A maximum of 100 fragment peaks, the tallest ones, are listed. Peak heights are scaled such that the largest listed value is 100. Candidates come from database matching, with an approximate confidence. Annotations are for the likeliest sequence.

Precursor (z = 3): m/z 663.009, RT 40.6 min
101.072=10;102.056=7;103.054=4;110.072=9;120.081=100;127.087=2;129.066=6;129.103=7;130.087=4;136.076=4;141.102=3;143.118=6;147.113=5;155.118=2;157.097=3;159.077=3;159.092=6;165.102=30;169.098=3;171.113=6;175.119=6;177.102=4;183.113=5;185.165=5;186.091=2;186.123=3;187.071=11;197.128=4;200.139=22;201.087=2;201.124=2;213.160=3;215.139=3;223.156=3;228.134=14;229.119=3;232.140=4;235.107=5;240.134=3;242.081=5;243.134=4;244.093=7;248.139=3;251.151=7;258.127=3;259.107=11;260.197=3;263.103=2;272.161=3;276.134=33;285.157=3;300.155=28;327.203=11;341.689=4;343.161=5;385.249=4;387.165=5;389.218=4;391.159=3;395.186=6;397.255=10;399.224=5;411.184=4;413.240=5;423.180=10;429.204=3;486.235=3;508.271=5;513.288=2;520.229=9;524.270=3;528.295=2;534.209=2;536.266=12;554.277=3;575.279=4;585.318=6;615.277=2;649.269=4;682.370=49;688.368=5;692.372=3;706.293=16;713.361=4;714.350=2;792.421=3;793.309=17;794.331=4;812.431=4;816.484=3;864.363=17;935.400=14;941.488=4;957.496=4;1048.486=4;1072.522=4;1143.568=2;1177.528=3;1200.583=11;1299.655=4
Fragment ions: 147.113 y1 +K; 260.197 y2 +L; 397.255 y3 +H; 528.295 y4 +M; 585.318 y5 +G; 682.370 y6 +P; 341.689 y6^2; 957.496 y8 +FQ; 1072.522 y9 +D; 1143.568 y10 +A; 1200.583 y11 +G; 1299.655 y12 +V; 276.134 b2 +FQ; 389.218 b3 +L; 575.279 b5 +GE; 688.368 b6 +I; 129.103 y1-18; 130.087 y1-17; 258.127 b2-18; 259.107 b2-17; 248.139 a2; 244.093 internal-GAD; 300.155 internal-LGE; 343.161 internal-VGAD; 391.159 internal-DFQ; 399.224 internal-GEIV; 413.240 internal-LGEI; 423.180 internal-PGMH; 536.266 internal-PGMHL; 101.072 imm. Q; 102.056 imm. E; 110.072 imm. H; 120.081 imm. F
First choice: FQLGEIVGADFQPGMHLK (99%)
Modified residues: none
Theoretical neutral mass: 1986.0033 Da
Matched intensity: 50%
Backbone bonds with an ion: 14 of 17
Observed mass: 1986.005 Da
Stretches of unproven order: F1-Q2, G4-E5, F11-Q12
Apparently also in the isolation window: NLVWAEVEIAASGEC(+57.02)QGR (3+), giving 175.119 y1; 228.134 b2; 232.140 y2; 327.203 b3; 520.229 y4; 649.269 y5; 706.293 y6; 713.361 b6; 812.431 b7; 864.363 y8; 935.400 y9; 1048.486 y10; 1177.528 y11

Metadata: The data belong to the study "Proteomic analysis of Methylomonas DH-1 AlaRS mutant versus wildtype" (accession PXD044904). Species: Methylomonas sp. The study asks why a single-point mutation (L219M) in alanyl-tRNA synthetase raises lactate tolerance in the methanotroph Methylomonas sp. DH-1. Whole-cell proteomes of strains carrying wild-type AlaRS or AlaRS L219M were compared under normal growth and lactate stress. Conditions of this sample: strain: DH-1; material: cells; medium: nitrate mineral salts medium with 20% methane. Proteolysis: trypsin. Spectra from Q Exactive Plus, fragmentation method HCD.